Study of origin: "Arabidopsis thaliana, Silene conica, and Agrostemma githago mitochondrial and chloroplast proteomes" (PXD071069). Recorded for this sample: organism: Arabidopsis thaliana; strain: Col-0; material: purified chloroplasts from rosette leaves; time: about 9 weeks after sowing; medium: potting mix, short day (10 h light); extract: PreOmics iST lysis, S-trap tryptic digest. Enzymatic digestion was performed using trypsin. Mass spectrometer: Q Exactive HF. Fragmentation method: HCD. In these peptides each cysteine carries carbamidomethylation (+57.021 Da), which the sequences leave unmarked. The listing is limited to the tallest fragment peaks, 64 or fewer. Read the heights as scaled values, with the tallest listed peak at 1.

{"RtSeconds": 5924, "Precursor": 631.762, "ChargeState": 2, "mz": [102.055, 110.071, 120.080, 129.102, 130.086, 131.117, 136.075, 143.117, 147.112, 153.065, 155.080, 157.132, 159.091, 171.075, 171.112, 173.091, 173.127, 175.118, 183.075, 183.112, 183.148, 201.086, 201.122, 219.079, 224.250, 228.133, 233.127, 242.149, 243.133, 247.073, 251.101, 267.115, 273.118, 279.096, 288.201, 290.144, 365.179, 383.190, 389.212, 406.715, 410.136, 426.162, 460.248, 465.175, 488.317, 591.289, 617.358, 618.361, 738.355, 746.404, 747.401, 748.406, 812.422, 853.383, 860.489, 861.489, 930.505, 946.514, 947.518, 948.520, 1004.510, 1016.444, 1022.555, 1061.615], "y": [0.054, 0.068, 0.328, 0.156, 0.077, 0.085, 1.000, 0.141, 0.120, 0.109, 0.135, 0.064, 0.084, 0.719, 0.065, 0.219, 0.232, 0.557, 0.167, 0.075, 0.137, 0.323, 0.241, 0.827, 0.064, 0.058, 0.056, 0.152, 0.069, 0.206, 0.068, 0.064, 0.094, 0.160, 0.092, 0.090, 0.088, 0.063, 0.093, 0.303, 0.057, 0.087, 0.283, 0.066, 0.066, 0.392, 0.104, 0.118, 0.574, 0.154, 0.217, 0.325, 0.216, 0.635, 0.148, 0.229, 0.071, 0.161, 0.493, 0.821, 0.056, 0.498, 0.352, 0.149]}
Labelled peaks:
y1	175.12
y2	290.14
y3	389.21
y4	460.25
y5	591.29
y6	738.36
y7	853.38
y8	1016.44
b2	247.07
b3	410.14
y2-NH3	273.12
a2	219.08
internal AV-CO	143.12
internal AV	171.11
internal YD-CO	251.10
internal YD	279.10
internal YDF	426.16
internal DFMA	465.18
immonium F	120.08
immonium Y	136.08
Call: DMYDFMAVDR (prob. 99%)
Modifications: none; Elemental formula: C54H79N13O18S2; Calculated monoisotopic mass: 1261.5107 Da; Intensity explained: 45%; Cleavages seen: 8 of 9; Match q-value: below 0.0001
Another precursor seems to contribute: EAISLEESLIR [z=2] - b2 201.09, y2 288.20, y4 488.32, y5 617.36, y6 746.40, y8 946.51